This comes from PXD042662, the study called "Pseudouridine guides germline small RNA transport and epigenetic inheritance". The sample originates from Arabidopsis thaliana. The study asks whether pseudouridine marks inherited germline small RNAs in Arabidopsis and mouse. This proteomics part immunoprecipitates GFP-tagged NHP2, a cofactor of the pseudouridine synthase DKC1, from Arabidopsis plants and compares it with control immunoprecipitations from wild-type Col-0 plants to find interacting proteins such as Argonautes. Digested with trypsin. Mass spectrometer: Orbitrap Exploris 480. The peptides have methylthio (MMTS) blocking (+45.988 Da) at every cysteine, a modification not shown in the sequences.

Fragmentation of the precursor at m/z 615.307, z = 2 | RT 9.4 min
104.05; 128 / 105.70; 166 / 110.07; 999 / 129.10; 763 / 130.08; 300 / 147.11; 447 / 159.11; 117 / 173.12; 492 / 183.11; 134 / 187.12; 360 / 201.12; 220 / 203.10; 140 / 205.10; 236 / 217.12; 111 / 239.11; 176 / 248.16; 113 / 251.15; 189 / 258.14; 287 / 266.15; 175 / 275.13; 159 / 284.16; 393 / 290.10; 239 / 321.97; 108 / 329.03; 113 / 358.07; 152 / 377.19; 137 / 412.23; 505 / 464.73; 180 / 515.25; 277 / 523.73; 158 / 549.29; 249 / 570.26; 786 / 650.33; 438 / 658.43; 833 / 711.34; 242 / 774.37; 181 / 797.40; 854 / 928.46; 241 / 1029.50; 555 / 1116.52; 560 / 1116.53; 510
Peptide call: ISTMFTHHQK
Probability: 0.99
Chemical formula: C54H84N16O15S
Theoretical neutral mass: 1228.6023 Da
Cleavages seen: 8 of 9
Observed mass: 1228.599 Da
Annotated peaks: {"imm H": 110.07, "y6+": 797.40, "y9+": 1116.52, "y8+": 1029.50, "y3+": 412.23, "y1+": 147.11, "y5+": 650.33, "b3-H2O+": 284.16, "y1-NH3+": 130.08, "y2-NH3+": 258.14, "y8++": 515.25, "y4+": 549.29, "y7+": 928.46, "b2+": 201.12, "y7++": 464.73, "int(TH)": 239.11, "int(HH)": 275.13, "b2-H2O+": 183.11, "imm M": 104.05}